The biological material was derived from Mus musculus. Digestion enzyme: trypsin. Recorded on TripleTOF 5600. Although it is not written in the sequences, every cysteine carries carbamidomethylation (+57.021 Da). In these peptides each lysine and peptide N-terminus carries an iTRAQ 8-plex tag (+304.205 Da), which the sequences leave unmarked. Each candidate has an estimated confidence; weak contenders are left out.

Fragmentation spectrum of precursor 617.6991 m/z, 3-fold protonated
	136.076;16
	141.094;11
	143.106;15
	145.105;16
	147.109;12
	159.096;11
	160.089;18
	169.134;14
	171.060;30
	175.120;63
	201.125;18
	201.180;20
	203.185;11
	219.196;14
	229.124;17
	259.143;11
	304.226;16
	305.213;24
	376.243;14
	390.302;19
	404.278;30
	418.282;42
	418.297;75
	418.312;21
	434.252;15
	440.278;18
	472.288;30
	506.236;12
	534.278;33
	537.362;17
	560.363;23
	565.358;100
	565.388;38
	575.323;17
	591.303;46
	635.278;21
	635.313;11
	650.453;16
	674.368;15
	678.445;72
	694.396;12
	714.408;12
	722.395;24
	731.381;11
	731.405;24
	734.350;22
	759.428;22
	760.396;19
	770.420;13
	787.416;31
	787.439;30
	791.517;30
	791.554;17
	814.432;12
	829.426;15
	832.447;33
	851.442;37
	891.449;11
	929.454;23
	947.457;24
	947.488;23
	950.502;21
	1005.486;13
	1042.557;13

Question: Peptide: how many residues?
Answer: 14 residues.

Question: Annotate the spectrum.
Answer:
  175.120 y1 +R
  472.288 y4 +PVT
  731.405 y7 +GTT
  832.447 y8 +T
  947.488 y9 +D
  418.297 b1 +L
  565.358 b2 +F
  678.445 b3 +I
  259.143 y2-NH3
  814.432 y8-H2O
  929.454 y9-H2O
  1042.557 y10-H2O
  390.302 a1
  537.362 a2
  650.453 a3
  305.213 whole tag

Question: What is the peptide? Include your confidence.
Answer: LFILLDTGTTPVTR [0.99]

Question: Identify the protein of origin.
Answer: B-TFIID TATA-box binding protein associated factor 1 (Btaf1, E9QAE3), residues 9 to 22.

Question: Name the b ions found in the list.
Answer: b1, b2 and b3.

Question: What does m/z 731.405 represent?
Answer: That peak, m/z 731.405, is y7: the last 7 residues (GTTPVTR), charge 1+.

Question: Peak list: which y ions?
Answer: y1, y4, y7, y8 and y9.